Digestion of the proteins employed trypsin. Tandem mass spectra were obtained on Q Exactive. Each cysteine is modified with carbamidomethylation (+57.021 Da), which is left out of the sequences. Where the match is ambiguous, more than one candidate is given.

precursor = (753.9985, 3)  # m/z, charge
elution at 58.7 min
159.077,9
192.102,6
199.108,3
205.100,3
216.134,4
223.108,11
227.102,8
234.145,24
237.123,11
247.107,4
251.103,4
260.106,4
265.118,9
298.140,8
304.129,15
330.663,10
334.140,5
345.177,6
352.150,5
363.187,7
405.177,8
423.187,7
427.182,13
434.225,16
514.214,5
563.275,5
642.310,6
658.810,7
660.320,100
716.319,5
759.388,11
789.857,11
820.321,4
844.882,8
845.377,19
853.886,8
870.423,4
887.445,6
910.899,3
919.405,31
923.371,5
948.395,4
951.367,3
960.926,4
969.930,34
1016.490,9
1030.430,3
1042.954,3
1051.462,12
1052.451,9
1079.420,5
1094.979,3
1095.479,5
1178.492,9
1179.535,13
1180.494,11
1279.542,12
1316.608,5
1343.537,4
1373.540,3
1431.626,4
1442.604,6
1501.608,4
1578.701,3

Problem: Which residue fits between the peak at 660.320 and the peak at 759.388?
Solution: The spacing comes out at 99.068. That corresponds to valine (V), residue mass 99.068.

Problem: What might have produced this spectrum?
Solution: ASYTMQFDHYEQVPEAESK (very high)

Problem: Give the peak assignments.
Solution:
159.08 b(2)
199.11 int. PE-CO
216.13 y(2)-H2O
223.11 int. SY-CO
227.10 int. PE
234.15 y(2)
237.12 int. YT-CO
247.11 int. YT-H2O
251.10 int. SY
260.11 int. MQ
265.12 int. YT
298.14 int. PEA
304.13 b(3)-H2O
330.66 y(6)^2
334.14 int. SYT-H2O
345.18 y(3)-H2O
352.15 int. SYT
363.19 y(3)
405.18 b(4)-H2O
423.19 b(4)
427.18 int. PEAE
434.23 y(4)
514.21 int. PEAES
642.31 y(6)-H2O
658.81 y(11)^2
660.32 y(6)
716.32 y(12)^2
759.39 y(7)
789.86 y(13)^2
844.88 y(14)-H2O^2
845.38 y(14)-NH3^2
853.89 y(14)^2
870.42 y(8)-NH3
887.45 y(8)
910.90 y(15)-NH3^2
919.41 y(15)^2
960.93 y(16)-H2O^2
969.93 y(16)^2
1016.49 y(9)
1042.95 y(17)-NH3^2
1051.46 y(17)^2
1094.98 y(18)^2
1095.48 y(18)^2 M+1
1316.61 y(11)
1373.54 b(11)
1431.63 y(12)
1501.61 b(12)
1578.70 y(13)

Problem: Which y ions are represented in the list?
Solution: y2, y3, y4, y6, y7, y8, y9, y11, y12, y13, y14, y15, y16, y17 and y18.

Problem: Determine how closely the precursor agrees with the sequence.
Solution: The error is -2.4 ppm, given a calculated m/z of 754.0003.

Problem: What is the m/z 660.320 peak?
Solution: That peak, m/z 660.320, is y(6): the last 6 residues (PEAESK), charge 1+.

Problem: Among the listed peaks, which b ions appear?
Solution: b2, b4, b11 and b12.